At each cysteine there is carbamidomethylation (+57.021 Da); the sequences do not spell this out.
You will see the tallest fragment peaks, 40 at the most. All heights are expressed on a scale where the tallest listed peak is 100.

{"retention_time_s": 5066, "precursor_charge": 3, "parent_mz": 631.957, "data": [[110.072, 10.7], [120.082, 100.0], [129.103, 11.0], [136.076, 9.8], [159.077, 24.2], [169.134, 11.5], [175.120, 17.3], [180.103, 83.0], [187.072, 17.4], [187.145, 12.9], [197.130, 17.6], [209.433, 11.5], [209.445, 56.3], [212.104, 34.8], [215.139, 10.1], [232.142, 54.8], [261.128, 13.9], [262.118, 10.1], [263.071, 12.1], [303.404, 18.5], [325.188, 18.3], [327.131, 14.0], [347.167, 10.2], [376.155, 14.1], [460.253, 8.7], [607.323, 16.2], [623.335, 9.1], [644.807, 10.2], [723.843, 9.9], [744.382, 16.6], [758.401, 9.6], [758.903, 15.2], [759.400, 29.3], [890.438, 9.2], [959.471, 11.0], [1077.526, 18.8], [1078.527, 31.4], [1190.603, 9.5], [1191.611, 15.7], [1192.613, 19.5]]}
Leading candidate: DAFNSASNQNTHFLDGR - 99%
PTMs: none
Molecular formula: C79H116N26O29
Calculated monoisotopic mass: 1892.8402 Da
Order taken from the database: D1-A2, F3-N4, S5-A6, S7-Q9, N10-T11
Matched peaks: H immonium 110.072 | F immonium 120.082 | a2 159.077 | y1 175.120 | b2 187.072 | y2 232.142 | y3 347.167 | y4 460.253 | y5 607.323 | y11^2 644.807 | y13^2 723.843 | y6 744.382 | y8 959.471

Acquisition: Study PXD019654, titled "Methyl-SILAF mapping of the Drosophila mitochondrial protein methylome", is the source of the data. Organism: Drosophila melanogaster. Protease: trypsin. Spectra were acquired by HCD fragmentation.